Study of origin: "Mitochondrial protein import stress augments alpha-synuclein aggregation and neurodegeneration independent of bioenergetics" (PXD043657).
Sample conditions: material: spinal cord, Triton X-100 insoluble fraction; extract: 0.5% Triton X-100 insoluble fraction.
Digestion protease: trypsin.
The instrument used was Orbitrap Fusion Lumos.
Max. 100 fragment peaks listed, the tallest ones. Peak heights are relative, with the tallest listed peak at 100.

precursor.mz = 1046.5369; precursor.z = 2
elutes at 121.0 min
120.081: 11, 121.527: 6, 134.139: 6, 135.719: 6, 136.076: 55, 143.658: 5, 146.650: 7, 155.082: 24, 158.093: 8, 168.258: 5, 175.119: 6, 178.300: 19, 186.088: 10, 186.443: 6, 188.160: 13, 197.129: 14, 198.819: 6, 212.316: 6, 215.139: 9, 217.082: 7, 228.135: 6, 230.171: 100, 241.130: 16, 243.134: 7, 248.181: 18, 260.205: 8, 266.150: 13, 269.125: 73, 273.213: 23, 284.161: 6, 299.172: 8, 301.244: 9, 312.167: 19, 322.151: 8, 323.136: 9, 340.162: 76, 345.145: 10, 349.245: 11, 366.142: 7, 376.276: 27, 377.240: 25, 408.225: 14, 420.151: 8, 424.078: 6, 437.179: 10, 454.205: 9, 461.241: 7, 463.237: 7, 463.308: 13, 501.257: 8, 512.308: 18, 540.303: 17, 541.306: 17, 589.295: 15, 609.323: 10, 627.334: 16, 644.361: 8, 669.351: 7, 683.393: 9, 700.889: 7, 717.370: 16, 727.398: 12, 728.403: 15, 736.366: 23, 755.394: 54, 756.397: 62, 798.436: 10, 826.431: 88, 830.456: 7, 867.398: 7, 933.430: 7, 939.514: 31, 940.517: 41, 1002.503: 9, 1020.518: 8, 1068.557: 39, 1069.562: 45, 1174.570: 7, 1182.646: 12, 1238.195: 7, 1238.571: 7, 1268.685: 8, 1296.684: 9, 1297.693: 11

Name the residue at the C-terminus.
Tyrosine, written Y.

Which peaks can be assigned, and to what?
intact tag (230.171) | b5+ (826.431) | internal PGNA (340.162) | internal NPG (269.125) | immonium Y (136.076) | b4+ (755.394) | b7+ isotope (1069.562) | b7+ (1068.557) | b6+ (939.514) | b1+ (377.240) | a2+ (512.308) | b2+ (540.303) | b3+ (627.334) | a4+ (727.398) | immonium F (120.081) | a1+ (349.245) | b3-H2O+ (609.323) | a5+ (798.436) | y2+ (345.145) | internal NAI (299.172)

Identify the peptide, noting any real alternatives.
[TMT6plex]-FYSQAIELNPGNAIYY - 99%